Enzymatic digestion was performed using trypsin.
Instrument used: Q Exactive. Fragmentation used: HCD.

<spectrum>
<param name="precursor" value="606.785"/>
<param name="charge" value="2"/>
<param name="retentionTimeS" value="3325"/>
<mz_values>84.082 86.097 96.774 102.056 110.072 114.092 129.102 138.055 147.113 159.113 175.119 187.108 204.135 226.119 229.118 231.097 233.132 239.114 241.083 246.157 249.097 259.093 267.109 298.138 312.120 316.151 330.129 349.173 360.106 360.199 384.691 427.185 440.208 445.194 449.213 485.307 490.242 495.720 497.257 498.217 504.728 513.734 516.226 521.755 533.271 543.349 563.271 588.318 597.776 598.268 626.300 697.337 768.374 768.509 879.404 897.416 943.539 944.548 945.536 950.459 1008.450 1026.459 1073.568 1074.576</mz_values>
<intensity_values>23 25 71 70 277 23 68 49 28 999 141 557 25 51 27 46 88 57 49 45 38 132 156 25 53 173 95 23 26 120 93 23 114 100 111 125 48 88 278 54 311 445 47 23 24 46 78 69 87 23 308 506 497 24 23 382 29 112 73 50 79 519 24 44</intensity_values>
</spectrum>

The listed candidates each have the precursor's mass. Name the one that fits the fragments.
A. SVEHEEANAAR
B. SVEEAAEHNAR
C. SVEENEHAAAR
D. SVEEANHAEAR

B
Matched b and y ion counts: 9 for A, 19 for B, 12 for C and 15 for D.

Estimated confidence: confident, 99%
Annotation:
102.056  E immonium
110.072  H immonium
159.113  a(2)
175.119  y(1)
187.108  b(2)
229.118  internal-VE
231.097  internal-EE-CO
239.114  internal-EH-CO
241.083  internal-EE-H2O
246.157  y(2)
249.097  internal-EH-H2O
259.093  internal-EE
267.109  internal-EH
298.138  b(3)-H2O
312.120  internal-EEA-H2O
316.151  b(3)
330.129  internal-EEA
349.173  y(6)²⁺
360.199  y(3)
384.691  y(7)²⁺
427.185  b(8)²⁺
440.208  y(8)-H2O²⁺
445.194  b(4)
449.213  y(8)²⁺
497.257  y(4)
498.217  b(5)-H2O
504.728  y(9)-H2O²⁺
513.734  y(9)²⁺
516.226  b(5)
563.271  y(10)²⁺
597.776  p-H2O²⁺
598.268  p-NH3²⁺
626.300  y(5)
697.337  y(6)
768.374  y(7)
879.404  y(8)-H2O
897.416  y(8)
1008.450  y(9)-H2O
1026.459  y(9)